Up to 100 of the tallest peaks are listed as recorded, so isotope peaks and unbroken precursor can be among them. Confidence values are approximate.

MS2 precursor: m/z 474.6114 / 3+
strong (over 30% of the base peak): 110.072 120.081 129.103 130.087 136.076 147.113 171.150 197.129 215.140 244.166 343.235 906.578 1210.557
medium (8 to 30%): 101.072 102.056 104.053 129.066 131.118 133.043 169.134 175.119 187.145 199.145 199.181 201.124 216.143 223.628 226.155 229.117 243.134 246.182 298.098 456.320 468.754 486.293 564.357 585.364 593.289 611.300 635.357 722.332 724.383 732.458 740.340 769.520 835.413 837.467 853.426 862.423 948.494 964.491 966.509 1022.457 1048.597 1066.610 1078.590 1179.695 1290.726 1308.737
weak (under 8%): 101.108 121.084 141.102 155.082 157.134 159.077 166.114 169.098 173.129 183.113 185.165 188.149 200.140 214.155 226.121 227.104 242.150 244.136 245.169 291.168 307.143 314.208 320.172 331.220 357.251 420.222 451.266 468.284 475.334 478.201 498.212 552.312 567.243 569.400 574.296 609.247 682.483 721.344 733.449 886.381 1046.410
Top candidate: LEIC(cam)HSLIIPVK (confidence 0.99)
Theoretical neutral mass: 1420.8112 Da | Mass error: +0.8 ppm | Share of listed intensity explained: 54% | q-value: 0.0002 | Protein: Non-canonical E2 ubiquitin-conjugating enzyme C-terminal domain-containing protein (Tb11.01.1640, Q383U1) | Location: 131-142 | Measured neutral mass: 1420.812 Da | Order not shown by the fragments: none
Peak annotations:
101.108 imm(K)
102.056 imm(E)
110.072 imm(H)
129.103 y1-H2O
130.087 y1-NH3
133.043 imm(C(cam))
147.113 y1
169.134 int PV-CO
173.129 int SL-CO
183.113 int SL-H2O
197.129 int PV
201.124 int SL
215.140 a2
216.143 a2 iso1
243.134 b2
244.136 b2 iso1
246.182 y2
298.098 int C(cam)H
314.208 int SLI
343.235 y3
451.266 int HSLI
456.320 y4
498.212 int IC(cam)HS
569.400 y5
682.483 y6
722.332 b6-H2O
740.340 b6
769.520 y7
835.413 b7-H2O
853.426 b7
906.578 y8
948.494 b8-H2O
966.509 b8
1048.597 y9-H2O
1066.610 y9
1179.695 y10
1290.726 y11-H2O
1308.737 y11

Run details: Organism of origin: Trypanosoma brucei. Conditions of this sample: material: cells; time: bloodstream form. For digestion, trypsin was used. Run on Q Exactive. Charge deconvolution was applied to those fragments whose charge was readable.